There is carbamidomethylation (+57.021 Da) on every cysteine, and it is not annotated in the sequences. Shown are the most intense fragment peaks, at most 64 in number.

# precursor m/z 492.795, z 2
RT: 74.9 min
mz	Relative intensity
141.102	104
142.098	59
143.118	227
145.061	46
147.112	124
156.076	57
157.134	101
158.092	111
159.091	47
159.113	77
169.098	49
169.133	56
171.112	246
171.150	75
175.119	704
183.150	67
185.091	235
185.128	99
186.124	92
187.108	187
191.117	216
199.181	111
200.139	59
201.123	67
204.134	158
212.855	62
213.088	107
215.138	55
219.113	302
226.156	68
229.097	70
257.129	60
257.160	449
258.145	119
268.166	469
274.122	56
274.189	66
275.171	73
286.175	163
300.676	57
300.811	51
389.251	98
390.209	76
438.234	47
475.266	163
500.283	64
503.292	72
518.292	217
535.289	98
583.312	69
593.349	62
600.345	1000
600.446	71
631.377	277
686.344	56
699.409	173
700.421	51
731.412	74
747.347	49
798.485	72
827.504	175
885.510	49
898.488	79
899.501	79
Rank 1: VSVVPLGTGR
Match confidence: 99%
Modifications: none
Molecular formula: C43H77N13O13
Calculated monoisotopic mass: 983.5764 Da
Matched intensity: 38%
Bonds covered: 7 of 9
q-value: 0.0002
From protein: 3-beta-hydroxysteroid-Delta(8),Delta(7)-isomerase (Ebp, Q9JJ46)
Residues: 53-62
Taxon: Rattus norvegicus
Ion assignments: 600.345 is y6, 175.119 is y1, 268.166 is b3-H2O, 187.108 is b2, 699.409 is y7, 286.175 is b3, 158.092 is y1-NH3, 159.113 is a2, 390.209 is y4, 503.292 is y5, 798.485 is y8, 583.312 is y6-NH3, 300.676 is y6^2+, 169.098 is b2-H2O, 885.510 is y9
Probable co-eluting peptide: DPPPKDPVIETIR (3+), giving 213.088 is b2, 389.251 is y3, 518.292 is y4, 535.289 is b5, 631.377 is y5

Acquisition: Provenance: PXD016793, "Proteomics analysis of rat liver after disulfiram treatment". The sample under study is from Rattus norvegicus. Conditions of this sample: strain: Sprague-Dawley; material: liver; treatment: disulfiram; dose: 100 mg/kg body weight; medium: standard diet; time: 12 weeks. Digestion enzyme: trypsin. Precursors were fragmented using HCD; instrument: Q Exactive.